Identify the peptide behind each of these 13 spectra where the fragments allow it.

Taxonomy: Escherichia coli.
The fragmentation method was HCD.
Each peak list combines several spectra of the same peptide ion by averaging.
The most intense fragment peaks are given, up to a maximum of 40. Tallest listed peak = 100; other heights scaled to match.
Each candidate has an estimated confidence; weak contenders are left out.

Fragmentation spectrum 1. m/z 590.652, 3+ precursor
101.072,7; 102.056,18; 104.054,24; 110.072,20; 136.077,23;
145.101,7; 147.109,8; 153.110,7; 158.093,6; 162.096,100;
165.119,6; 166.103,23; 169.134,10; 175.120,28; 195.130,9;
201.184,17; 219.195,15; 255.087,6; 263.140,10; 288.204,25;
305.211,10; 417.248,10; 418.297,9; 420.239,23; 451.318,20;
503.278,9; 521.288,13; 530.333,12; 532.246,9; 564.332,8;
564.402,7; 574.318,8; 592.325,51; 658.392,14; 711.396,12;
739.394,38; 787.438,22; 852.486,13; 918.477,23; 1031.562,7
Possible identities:
* [iTRAQ8plex]-DTAFLMEQLELR | 99%
Molecular formula: C71[13C]7H128N19[15N]O24S; From protein: Co-chaperone protein HscB (hscB, P0A6L9)
Peak annotations: [(101.072, "imm Q"), (102.056, "imm E"), (104.054, "imm M"), (158.093, "y1-NH3"), (175.120, "y1"), (288.204, "y2"), (305.211, "cleaved tag"), (417.248, "y3"), (420.239, "b1"), (503.278, "b2-H2O"), (521.288, "b2"), (530.333, "y4"), (564.332, "a3"), (574.318, "b3-H2O"), (592.325, "b3"), (658.392, "y5"), (711.396, "a4"), (739.394, "b4"), (787.438, "y6"), (852.486, "b5"), (918.477, "y7"), (1031.562, "y8")]

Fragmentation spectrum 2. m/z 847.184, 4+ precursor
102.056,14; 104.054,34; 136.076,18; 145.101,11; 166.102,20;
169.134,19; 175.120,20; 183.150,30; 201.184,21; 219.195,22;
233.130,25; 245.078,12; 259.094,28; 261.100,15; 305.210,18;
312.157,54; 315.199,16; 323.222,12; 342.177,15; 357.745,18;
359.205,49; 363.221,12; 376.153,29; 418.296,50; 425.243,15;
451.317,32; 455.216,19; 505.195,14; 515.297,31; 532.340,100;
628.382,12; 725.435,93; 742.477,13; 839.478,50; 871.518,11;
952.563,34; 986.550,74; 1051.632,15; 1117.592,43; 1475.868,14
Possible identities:
* [iTRAQ8plex]-INPIEDM[Oxidation]PYDEN[Deamidated]GTPVDIVLNPLGVPSR | 95%
Molecular formula: C142[13C]7H237N36[15N]O50S; From protein: DNA-directed RNA polymerase subunit beta (rpoB, P0A8V2)
Peak annotations: [(102.056, "imm E"), (104.054, "imm M"), (136.076, "imm Y"), (175.120, "y1"), (245.078, "int. ED"), (305.210, "cleaved tag"), (312.157, "int. PVD"), (342.177, "y3-NH3"), (359.205, "y3"), (363.221, "y7++"), (376.153, "int. PYD"), (418.296, "b1"), (425.243, "int. PVDI"), (455.216, "int. PIED"), (505.195, "int. IEDM[Oxidation]"), (515.297, "y5"), (532.340, "b2"), (628.382, "y6"), (725.435, "y7"), (742.477, "b4"), (839.478, "y8"), (871.518, "b5"), (952.563, "y9"), (986.550, "b6"), (1051.632, "y10"), (1475.868, "y14")]

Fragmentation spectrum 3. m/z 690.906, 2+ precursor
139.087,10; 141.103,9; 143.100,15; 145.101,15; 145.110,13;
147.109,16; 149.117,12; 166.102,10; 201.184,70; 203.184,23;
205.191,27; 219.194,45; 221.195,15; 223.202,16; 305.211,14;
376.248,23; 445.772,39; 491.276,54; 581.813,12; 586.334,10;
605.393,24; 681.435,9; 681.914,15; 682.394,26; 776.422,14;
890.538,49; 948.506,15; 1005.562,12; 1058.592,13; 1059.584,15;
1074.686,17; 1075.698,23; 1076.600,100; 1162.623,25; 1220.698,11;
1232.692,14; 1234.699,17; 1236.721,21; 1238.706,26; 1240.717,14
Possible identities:
* [iTRAQ8plex]-ADERPGK[iTRAQ8plex] | 95%
Molecular formula: C45[13C]14H101N17[15N]2O18; From protein: Aspartate aminotransferase (aspC, P00509)
Peak annotations: [(305.211, "cleaved tag"), (376.248, "b1"), (445.772, "y5++"), (491.276, "b2"), (605.393, "y3"), (682.394, "precursor-NH3++"), (776.422, "b4"), (890.538, "y5"), (1005.562, "y6")]

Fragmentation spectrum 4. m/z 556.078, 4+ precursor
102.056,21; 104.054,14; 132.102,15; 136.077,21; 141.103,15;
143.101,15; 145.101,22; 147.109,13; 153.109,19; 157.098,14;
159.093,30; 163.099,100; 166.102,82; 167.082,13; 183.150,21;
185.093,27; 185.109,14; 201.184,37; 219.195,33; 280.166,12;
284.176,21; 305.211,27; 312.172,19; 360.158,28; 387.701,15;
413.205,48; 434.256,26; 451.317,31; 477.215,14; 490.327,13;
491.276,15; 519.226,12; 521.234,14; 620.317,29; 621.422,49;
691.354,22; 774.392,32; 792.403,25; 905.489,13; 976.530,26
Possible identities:
* [iTRAQ8plex]-EGEATLAPSLDLVGK[iTRAQ8plex]I | 99%
Molecular formula: C85[13C]14H169N23[15N]2O31; From protein: Alkyl hydroperoxide reductase C (ahpC, P0AE08)
Peak annotations: [(102.056, "imm E"), (132.102, "y1"), (305.211, "cleaved tag"), (413.205, "int. PSLD"), (434.256, "b1"), (491.276, "b2"), (620.317, "b3"), (621.422, "y3"), (691.354, "b4"), (774.392, "b5-H2O"), (792.403, "b5"), (905.489, "b6"), (976.530, "b7")]

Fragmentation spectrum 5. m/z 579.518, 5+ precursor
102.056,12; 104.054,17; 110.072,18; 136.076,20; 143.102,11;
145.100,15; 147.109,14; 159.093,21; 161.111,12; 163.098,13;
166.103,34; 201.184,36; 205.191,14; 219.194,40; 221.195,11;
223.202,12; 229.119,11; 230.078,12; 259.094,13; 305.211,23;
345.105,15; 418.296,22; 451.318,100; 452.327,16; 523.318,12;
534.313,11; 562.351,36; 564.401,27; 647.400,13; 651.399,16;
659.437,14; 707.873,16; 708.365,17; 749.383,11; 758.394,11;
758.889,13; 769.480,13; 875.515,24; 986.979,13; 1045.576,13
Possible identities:
* [iTRAQ8plex]-IITHPNFN[Deamidated]GN[Deamidated]TLDNDIMLIK[iTRAQ8plex] | 40%
* [iTRAQ8plex]-IITHPN[Deamidated]FN[Deamidated]GNTLDNDIMLIK[iTRAQ8plex] | 40%
* [iTRAQ8plex]-IITHPN[Deamidated]FNGN[Deamidated]TLDNDIMLIK[iTRAQ8plex] | 5%
Peak annotations (best match): [(104.054, "imm M"), (110.072, "imm H"), (305.211, "cleaved tag"), (345.105, "int. DND"), (418.296, "b1"), (451.318, "y1"), (452.327, "y1 isotope"), (564.401, "y2"), (707.873, "b10++"), (708.365, "b10++ isotope"), (749.383, "b11-H2O++"), (758.394, "b11++"), (758.889, "b11++ isotope"), (769.480, "b4"), (986.979, "b15++")]

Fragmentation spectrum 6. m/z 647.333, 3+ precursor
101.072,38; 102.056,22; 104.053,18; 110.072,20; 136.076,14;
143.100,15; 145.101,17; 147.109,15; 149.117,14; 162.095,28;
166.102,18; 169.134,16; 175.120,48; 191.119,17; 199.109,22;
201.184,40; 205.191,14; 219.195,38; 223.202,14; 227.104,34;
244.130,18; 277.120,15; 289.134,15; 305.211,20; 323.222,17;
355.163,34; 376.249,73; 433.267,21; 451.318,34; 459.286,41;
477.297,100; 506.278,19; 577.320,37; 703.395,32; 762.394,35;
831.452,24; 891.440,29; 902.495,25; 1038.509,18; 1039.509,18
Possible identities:
* [iTRAQ8plex]-ATPEQAFENAATVMR | 99%
Molecular formula: C76[13C]7H134N23[15N]O27S; From protein: 3-methyl-2-oxobutanoate hydroxymethyltransferase (panB, P31057)
Peak annotations: [(101.072, "imm Q"), (102.056, "imm E"), (104.053, "imm M"), (175.120, "y1"), (199.109, "int. TP"), (227.104, "int. PE"), (244.130, "int. AAT"), (277.120, "int. FE"), (289.134, "y2-NH3"), (305.211, "cleaved tag"), (355.163, "int. PEQ"), (376.249, "b1"), (459.286, "b2-H2O"), (477.297, "b2"), (506.278, "y4"), (577.320, "y5"), (703.395, "b4"), (762.394, "y7"), (831.452, "b5"), (891.440, "y8"), (902.495, "b6"), (1038.509, "y9"), (1039.509, "y9 isotope")]

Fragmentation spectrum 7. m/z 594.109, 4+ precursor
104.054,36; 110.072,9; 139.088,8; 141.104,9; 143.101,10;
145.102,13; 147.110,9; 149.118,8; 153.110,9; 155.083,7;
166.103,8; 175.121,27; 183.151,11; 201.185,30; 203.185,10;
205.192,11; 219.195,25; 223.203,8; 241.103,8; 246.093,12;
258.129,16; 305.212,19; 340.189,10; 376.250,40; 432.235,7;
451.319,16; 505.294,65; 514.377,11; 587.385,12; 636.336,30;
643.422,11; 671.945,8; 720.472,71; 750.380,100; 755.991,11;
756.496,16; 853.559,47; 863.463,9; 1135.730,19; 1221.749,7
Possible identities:
* [iTRAQ8plex]-AEMNIAPGK[iTRAQ8plex]PLELLLR | 99%
Molecular formula: C93[13C]14H185N27[15N]2O28S; From protein: Valine--tRNA ligase (valS, P07118)
Peak annotations: [(104.054, "imm M"), (155.083, "int. PG"), (175.121, "y1"), (246.093, "int. MN"), (305.212, "cleaved tag"), (340.189, "int. PLE"), (376.250, "b1"), (505.294, "b2"), (514.377, "y4"), (587.385, "int. PGK[iTRAQ8plex]"), (636.336, "b3"), (643.422, "y5"), (671.945, "y9++"), (720.472, "y10++"), (750.380, "b4"), (755.991, "y11++"), (756.496, "y6"), (853.559, "y7"), (863.463, "b5")]

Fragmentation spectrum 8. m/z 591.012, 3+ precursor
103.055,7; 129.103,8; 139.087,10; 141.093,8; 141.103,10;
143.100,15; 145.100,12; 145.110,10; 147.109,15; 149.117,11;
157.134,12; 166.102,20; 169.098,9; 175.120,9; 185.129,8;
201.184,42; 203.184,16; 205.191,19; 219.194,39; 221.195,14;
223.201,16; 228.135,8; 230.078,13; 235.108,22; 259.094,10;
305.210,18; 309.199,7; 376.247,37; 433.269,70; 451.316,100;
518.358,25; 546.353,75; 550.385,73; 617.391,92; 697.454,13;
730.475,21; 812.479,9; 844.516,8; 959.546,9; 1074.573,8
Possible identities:
* [iTRAQ8plex]-AGIALNDN[Deamidated]FVK[iTRAQ8plex] | 99%
Molecular formula: C66[13C]14H131N19[15N]2O23; From protein: Glyceraldehyde-3-phosphate dehydrogenase A (gapA, P0A9B2)
Peak annotations: [(157.134, "int. IA-CO"), (185.129, "int. IA"), (228.135, "int. LN"), (230.078, "int. ND"), (305.210, "cleaved tag"), (376.247, "b1"), (433.269, "b2"), (451.316, "y1"), (518.358, "a3"), (546.353, "b3"), (550.385, "y2"), (617.391, "b4"), (697.454, "y3"), (730.475, "b5"), (812.479, "y4"), (844.516, "b6"), (959.546, "b7"), (1074.573, "b8")]

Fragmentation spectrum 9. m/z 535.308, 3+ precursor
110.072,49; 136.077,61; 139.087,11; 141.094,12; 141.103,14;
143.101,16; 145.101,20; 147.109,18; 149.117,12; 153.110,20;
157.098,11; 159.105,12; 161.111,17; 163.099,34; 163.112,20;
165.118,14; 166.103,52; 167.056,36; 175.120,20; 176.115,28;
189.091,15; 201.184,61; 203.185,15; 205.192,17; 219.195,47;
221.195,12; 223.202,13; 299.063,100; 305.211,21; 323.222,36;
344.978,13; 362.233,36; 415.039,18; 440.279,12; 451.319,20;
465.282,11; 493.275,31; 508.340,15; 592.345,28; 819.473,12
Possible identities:
* [iTRAQ8plex]-GMVLNYNGK[iTRAQ8plex] | 99%
Molecular formula: C57[13C]14H118N18[15N]2O19S; From protein: Elongation factor P-like protein (yeiP, P0A6N8)
Peak annotations: [(136.077, "imm Y"), (305.211, "cleaved tag"), (362.233, "b1"), (451.319, "y1"), (465.282, "a2"), (493.275, "b2"), (508.340, "y2"), (592.345, "b3"), (819.473, "b5")]

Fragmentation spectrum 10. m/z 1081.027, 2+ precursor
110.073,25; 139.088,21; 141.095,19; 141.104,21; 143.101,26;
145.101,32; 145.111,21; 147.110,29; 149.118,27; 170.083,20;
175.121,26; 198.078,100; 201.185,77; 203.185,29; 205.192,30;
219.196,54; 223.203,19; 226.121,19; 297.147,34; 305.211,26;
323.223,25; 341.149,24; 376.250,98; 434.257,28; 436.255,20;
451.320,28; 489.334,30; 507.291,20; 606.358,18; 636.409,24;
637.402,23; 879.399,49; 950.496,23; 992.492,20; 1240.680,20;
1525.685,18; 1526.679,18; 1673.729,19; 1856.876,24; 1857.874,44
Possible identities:
* [iTRAQ8plex]-ALFAFNQGEVC[Carbamidomethyl]TC[Carbamidomethyl]PSR | 90%
Molecular formula: C86[13C]7H145N26[15N]O28S2; From protein: Aldehyde dehydrogenase B (aldB, P37685)
Peak annotations: [(175.121, "y1"), (305.211, "cleaved tag"), (376.250, "b1"), (489.334, "b2"), (636.409, "b3"), (879.399, "y7"), (1525.685, "y13"), (1526.679, "y13 isotope")]

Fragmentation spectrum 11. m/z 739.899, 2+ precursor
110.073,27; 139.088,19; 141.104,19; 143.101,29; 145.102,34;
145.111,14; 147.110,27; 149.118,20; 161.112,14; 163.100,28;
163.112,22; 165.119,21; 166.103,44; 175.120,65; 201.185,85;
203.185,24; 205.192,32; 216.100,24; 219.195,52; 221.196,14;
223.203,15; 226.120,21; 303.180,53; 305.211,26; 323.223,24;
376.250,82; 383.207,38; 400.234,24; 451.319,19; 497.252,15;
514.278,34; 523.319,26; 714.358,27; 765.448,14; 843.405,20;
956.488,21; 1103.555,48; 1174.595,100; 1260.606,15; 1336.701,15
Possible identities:
* [iTRAQ8plex]-AFLEAENPQR | 99%
Molecular formula: C58[13C]7H103N18[15N]O20; From protein: tRNA (cytidine(34)-2'-O)-methyltransferase (trmL, P0AGJ7)
Peak annotations: [(175.120, "y1"), (303.180, "y2"), (305.211, "cleaved tag"), (376.250, "b1"), (383.207, "y3-NH3"), (400.234, "y3"), (497.252, "y4-NH3"), (514.278, "y4"), (523.319, "b2"), (714.358, "y6"), (765.448, "b4"), (843.405, "y7"), (956.488, "y8"), (1103.555, "y9")]

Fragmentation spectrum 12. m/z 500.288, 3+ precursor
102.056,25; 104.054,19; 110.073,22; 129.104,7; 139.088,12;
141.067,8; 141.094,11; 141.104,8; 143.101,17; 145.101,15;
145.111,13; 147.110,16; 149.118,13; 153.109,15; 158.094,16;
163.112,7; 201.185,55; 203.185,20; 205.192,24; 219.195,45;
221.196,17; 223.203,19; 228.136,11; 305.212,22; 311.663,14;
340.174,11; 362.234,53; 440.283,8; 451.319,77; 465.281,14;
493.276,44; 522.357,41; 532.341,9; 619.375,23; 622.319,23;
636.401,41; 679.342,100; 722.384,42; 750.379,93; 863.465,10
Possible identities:
* [iTRAQ8plex]-GMEGAINAK[iTRAQ8plex] | 99%
Molecular formula: C50[13C]14H111N17[15N]2O19S; From protein: Isocitrate dehydrogenase [NADP] (icd, P08200)
Peak annotations: [(102.056, "imm E"), (104.054, "imm M"), (228.136, "int. IN"), (305.212, "cleaved tag"), (362.234, "b1"), (451.319, "y1"), (465.281, "a2"), (493.276, "b2"), (522.357, "y2"), (619.375, "y3-NH3"), (622.319, "b3"), (636.401, "y3"), (679.342, "b4"), (722.384, "a5"), (750.379, "b5"), (863.465, "b6")]

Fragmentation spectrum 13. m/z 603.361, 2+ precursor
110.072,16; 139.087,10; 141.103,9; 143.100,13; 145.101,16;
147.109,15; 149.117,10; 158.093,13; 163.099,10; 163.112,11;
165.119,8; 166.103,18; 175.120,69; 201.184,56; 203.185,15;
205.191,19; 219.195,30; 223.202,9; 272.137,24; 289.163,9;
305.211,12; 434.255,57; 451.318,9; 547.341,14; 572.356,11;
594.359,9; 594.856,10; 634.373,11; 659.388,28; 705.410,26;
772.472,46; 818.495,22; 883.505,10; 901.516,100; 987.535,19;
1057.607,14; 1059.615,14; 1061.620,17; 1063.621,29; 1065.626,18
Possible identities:
* [iTRAQ8plex]-ELSALVNR | 99%
Molecular formula: C45[13C]7H92N15[15N]O16; From protein: ATP-dependent 6-phosphofructokinase isozyme 2 (pfkB, P06999)
Peak annotations: [(158.093, "y1-NH3"), (175.120, "y1"), (272.137, "y2-NH3"), (289.163, "y2"), (305.211, "cleaved tag"), (434.255, "b1"), (547.341, "b2"), (572.356, "y5"), (594.359, "precursor-H2O++"), (594.856, "precursor-NH3++"), (634.373, "b3"), (659.388, "y6"), (705.410, "b4"), (772.472, "y7"), (818.495, "b5")]